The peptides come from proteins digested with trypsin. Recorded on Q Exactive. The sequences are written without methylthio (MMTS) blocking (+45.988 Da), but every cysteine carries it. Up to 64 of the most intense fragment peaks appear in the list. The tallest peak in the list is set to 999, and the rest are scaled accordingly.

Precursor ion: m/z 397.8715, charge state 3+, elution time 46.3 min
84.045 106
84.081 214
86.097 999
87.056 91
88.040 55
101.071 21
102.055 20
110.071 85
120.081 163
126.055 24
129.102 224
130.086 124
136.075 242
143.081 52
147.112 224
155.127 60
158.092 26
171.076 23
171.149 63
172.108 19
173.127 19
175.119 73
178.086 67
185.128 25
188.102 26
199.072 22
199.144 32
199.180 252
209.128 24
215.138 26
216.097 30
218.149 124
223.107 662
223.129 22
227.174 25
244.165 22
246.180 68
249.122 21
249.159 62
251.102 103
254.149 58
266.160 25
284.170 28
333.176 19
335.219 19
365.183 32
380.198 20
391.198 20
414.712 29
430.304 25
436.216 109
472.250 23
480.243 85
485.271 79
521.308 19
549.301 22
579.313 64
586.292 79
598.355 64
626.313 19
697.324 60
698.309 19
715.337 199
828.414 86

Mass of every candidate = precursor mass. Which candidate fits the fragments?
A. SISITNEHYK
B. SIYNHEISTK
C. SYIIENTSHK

Answer: C
Matched b and y ions by option: 1 for A, 3 for B and 8 for C.

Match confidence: almost certain, 99%
Annotation: Imm-L/I = 86.097 | a2+ = 223.107 | int. II-CO = 199.180 | Imm-Y = 136.075 | y1-H2O+ = 129.102 | y1+ = 147.112 | Imm-K-NH3 = 84.081 | y6+ = 715.337 | y1-NH3+ = 130.086 | Imm-E-H2O = 84.045 | b2+ = 251.102 | Imm-N = 87.056 | y7+ = 828.414 | Imm-H = 110.071 | y5+ = 586.292 | y6-H2O+ = 697.324 | int. NT = 216.097 | y7++ = 414.712 | y2+ = 284.170 | int. NT-CO = 188.102 | int. II = 227.174 | y2-H2O+ = 266.160 | y4+ = 472.250 | Imm-E = 102.055 | y6-NH3+ = 698.309